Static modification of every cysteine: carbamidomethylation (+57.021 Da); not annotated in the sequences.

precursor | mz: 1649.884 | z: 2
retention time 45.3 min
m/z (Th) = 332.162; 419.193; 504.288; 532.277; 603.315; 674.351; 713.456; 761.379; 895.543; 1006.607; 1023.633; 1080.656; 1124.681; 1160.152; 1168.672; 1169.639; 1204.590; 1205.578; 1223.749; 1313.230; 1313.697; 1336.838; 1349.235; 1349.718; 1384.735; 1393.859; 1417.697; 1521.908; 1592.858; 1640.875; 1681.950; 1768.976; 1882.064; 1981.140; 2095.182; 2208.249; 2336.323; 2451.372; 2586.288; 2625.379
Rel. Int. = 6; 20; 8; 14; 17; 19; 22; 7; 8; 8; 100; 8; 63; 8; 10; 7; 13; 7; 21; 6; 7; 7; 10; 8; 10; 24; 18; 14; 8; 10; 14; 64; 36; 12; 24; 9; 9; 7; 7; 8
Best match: DVFGLAASSDQLNVISCQGLVTPGRPGISLVK, very strong
Modifications: only the fixed ones; Molecular formula: C144H240N40O46S; Theoretical neutral mass: 3297.7391 Da; Intensity explained: 86%; Bond coverage: 20 of 31
Matched peaks: {"b4": 419.19, "b5": 532.28, "b6": 603.32, "b7": 674.35, "y7": 713.46, "b8": 761.38, "y10-17": 1006.61, "y10": 1023.63, "y11": 1124.68, "y22-17(2+)": 1160.15, "y22(2+)": 1168.67, "b12": 1204.59, "y12": 1223.75, "y13": 1336.84, "y14": 1393.86, "b14": 1417.70, "y15": 1521.91, "precursor-18(2+)": 1640.88, "y16": 1681.95, "y17": 1768.98, "y18": 1882.06, "y19": 1981.14, "y20": 2095.18, "y21": 2208.25, "y22": 2336.32, "y23": 2451.37, "b25": 2586.29, "y25": 2625.38}

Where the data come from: The sample derives from Sus scrofa domesticus. Enzyme: trypsin. How were the spectra acquired? On Q Exactive HF, using HCD.